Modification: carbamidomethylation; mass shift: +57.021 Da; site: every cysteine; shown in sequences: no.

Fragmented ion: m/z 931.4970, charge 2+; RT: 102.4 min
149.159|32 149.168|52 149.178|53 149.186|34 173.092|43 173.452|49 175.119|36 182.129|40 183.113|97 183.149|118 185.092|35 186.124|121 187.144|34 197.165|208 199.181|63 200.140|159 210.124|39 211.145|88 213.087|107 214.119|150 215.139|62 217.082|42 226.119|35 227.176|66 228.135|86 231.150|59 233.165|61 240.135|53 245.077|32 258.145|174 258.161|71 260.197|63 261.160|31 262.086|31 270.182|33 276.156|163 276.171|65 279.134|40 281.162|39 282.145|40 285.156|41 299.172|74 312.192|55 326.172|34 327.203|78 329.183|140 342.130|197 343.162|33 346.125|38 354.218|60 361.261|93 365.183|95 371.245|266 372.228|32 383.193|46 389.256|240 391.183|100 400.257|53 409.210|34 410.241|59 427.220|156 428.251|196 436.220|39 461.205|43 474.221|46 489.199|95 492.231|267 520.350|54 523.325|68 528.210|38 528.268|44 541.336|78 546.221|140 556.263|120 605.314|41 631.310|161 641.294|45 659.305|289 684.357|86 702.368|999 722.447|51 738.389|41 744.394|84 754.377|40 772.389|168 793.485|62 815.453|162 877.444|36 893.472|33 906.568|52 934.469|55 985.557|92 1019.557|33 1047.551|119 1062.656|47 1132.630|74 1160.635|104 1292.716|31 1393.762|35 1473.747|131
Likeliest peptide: KFLPDEFGIIPITDEK
Confidence: 90%
Calculated mass: 1860.9873 Da
Precursor error: -4.2 ppm
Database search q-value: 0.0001
Taxon: Fusobacterium nucleatum
Order not fixed by the main ion series: K1-F2, P4-E6, E15-K16
Fragment ions: 258.145 -> y(2)-H2O, 258.161 -> b(2)-H2O, 276.156 -> y(2), 276.171 -> b(2), 312.192 -> int PIT, 326.172 -> int LPD, 342.130 -> int PDE, 346.125 -> int TDE, 361.261 -> a(3), 371.245 -> b(3)-H2O, 372.228 -> b(3)-NH3, 389.256 -> b(3), 391.183 -> y(3), 427.220 -> int PITD, 474.221 -> y(4)-H2O, 489.199 -> int PDEF, 492.231 -> y(4), 546.221 -> int PDEFG, 556.263 -> int PITDE, 605.314 -> y(5), 659.305 -> int PDEFGI, 684.357 -> y(6)-H2O, 702.368 -> y(6), 815.453 -> y(7), 877.444 -> b(7), 934.469 -> b(8), 985.557 -> y(9), 1019.557 -> a(9), 1047.551 -> b(9), 1132.630 -> y(10), 1160.635 -> b(10), 1473.747 -> y(13)
Likely also present: QVATATNDGVIATTFILK [z=2] - 228.135 -> b(2), 260.197 -> y(2), 299.172 -> b(3), 520.350 -> y(4), 722.447 -> y(6), 793.485 -> y(7), 906.568 -> y(8), 1062.656 -> y(10)

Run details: This sample is of Fusobacterium nucleatum subsp. nucleatum ATCC 23726 origin. Sample conditions: strain: ATCC 23726; material: cells; genome: NZ_CP028109.1. Peptides were produced with trypsin as the protease. Fragmentation: HCD; instrument: Orbitrap Fusion.